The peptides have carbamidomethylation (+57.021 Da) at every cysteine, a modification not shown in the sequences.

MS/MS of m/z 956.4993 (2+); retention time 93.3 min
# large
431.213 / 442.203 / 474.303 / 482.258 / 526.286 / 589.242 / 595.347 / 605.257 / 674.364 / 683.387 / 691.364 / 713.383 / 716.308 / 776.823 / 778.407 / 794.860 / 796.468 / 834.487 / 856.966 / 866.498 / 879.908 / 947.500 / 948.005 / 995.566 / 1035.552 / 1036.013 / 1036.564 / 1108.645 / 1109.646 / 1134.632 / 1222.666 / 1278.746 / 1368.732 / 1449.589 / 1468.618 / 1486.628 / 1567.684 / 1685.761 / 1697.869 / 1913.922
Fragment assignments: 431.213 b4, 474.303 y4, 526.286 b5-H2O, 691.364 b6, 778.407 b7, 834.487 y7, 947.500 parent-H2O^2+, 948.005 parent-NH3^2+, 1035.552 y9, 1036.564 y9 M+1, 1134.632 y10, 1368.732 y12
Sequence: TVTELFSVNSNVFSVLR [probable, 90%]
Mods: none
Elemental formula: C86H138N22O27
Calculated mass: 1911.0102 Da
Bonds covered: 7 of 16
Residues whose order the peaks leave open: T1-E4, N9-S10, N11-F13, S14-R17

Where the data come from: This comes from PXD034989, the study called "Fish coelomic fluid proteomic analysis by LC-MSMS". The sample was digested using trypsin. For these measurements the instrument was timsTOF Pro.